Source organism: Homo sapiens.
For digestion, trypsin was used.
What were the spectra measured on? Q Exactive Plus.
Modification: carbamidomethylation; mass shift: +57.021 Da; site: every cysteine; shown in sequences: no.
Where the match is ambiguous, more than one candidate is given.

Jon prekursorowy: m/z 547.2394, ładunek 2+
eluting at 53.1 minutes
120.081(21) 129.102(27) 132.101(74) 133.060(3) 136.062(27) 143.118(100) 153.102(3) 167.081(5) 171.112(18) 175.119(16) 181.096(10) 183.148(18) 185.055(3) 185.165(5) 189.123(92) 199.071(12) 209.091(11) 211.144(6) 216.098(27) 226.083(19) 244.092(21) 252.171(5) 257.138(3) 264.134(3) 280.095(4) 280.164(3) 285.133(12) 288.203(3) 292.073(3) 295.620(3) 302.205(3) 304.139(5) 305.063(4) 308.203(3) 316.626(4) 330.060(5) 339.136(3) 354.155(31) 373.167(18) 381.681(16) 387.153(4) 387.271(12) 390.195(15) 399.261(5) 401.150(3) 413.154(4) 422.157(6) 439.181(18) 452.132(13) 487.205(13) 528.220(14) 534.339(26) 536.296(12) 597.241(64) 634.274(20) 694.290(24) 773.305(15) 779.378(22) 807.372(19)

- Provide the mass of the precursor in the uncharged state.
  M = (m/z − 1.00728) × 2 = 1092.464 Da.

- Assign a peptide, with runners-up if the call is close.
  NEFHS(+79.97)PIGL - 0.99

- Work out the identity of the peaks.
  120.081 is imm. F, 132.101 is y1, 171.112 is y2-H2O, 183.148 is PI-CO internal, 189.123 is y2, 211.144 is PI internal, 216.098 is a2, 226.083 is b2-H2O, 244.092 is b2, 257.138 is FH-CO internal, 285.133 is FH internal, 302.205 is y3, 305.063 is HS(+79.97) internal, 399.261 is y4, 452.132 is FHS(+79.97) internal, 528.220 is b4, 597.241 is b5-H3PO4, 694.290 is b6-H3PO4, 807.372 is b7-H3PO4

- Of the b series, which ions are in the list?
  b2 and b4.

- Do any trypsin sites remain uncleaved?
  No missed cleavages.